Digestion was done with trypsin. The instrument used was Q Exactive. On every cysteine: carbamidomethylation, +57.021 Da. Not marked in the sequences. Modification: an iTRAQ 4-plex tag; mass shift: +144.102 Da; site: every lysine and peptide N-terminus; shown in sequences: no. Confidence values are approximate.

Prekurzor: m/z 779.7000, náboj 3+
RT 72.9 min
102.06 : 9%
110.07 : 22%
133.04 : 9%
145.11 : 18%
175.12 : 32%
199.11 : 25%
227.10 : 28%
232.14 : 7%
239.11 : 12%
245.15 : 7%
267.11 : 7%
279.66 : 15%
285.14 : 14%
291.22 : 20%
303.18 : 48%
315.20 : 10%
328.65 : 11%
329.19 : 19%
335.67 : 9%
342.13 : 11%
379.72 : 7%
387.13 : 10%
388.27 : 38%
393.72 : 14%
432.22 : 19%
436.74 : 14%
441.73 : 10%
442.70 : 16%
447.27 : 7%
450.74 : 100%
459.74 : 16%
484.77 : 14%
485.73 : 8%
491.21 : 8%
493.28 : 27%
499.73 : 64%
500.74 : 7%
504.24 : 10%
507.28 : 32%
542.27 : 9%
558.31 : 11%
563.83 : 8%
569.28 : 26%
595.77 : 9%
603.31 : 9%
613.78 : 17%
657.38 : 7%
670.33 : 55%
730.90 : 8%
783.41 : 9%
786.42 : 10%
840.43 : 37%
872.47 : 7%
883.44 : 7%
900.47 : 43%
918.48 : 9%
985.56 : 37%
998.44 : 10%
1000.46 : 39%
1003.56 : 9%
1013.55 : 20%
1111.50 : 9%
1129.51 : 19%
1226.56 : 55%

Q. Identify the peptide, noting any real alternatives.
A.
1) STRS[Phospho]VENLPECGITHEQR - 85%
2) ST[Phospho]RSVENLPECGITHEQR - 10%
3) S[Phospho]TRSVENLPECGITHEQR - 5%

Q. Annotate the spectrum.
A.
102.06 → Imm-E
110.07 → Imm-H
133.04 → Imm-C(cam)
145.11 → whole tag
175.12 → y1
199.11 → internal PE-CO
227.10 → internal PE
232.14 → b1
239.11 → internal TH
245.15 → b3 2+
267.11 → internal HE
279.66 → b4-H3PO4 2+
285.14 → y4 2+
303.18 → y2
328.65 → b4 2+
329.19 → b5-H3PO4 2+
335.67 → y5 2+
387.13 → internal PEC
393.72 → b6-H3PO4 2+
432.22 → y3
442.70 → b6 2+
450.74 → b7-H3PO4 2+
491.21 → b7-NH3 2+
499.73 → b7 2+
500.74 → y8 2+
507.28 → b8-H3PO4 2+
558.31 → b4-H3PO4
569.28 → y4
613.78 → y10 2+
657.38 → b5-H3PO4
670.33 → y5
783.41 → y6
786.42 → b6-H3PO4
840.43 → y7
900.47 → b7-H3PO4
998.44 → b7
1000.46 → y8
1013.55 → b8-H3PO4
1111.50 → y9-H2O
1129.51 → y9
1226.56 → y10

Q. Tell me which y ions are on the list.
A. y1, y2, y3, y4, y5, y6, y7, y8, y9 and y10.

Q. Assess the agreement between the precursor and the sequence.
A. The error is +3.4 ppm, given a calculated m/z of 779.6973.